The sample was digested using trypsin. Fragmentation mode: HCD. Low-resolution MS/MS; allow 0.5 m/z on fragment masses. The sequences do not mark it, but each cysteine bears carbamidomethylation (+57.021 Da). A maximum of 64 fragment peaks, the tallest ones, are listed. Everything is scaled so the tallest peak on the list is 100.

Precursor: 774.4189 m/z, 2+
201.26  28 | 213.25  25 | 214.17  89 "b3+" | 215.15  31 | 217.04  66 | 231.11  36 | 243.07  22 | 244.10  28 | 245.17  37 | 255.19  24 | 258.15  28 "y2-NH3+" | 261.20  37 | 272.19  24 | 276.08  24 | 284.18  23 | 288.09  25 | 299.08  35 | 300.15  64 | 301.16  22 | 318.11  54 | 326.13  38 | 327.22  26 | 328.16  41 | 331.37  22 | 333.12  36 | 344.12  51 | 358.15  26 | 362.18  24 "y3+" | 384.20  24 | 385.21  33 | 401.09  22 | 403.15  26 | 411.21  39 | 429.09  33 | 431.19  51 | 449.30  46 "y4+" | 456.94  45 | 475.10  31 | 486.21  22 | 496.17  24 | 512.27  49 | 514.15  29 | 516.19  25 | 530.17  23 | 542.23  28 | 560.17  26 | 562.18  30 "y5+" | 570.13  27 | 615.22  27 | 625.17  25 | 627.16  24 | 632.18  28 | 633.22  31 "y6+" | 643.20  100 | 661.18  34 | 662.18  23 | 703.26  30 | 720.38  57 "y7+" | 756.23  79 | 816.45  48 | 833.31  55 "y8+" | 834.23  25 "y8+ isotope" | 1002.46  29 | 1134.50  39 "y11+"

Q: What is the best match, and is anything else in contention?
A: AAALSSDVISALSSQK (prob. 99%)

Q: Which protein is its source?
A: Translational regulator CsrA (csrA, P33911), residues 58 to 73.

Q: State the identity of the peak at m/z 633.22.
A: Ion: y6+. m/z: 633.22. Corresponds to the last 6 residues (ALSSQK), charge 1+.

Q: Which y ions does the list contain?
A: y3, y4, y5, y6, y7, y8 and y11.

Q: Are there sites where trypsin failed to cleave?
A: The peptide contains none.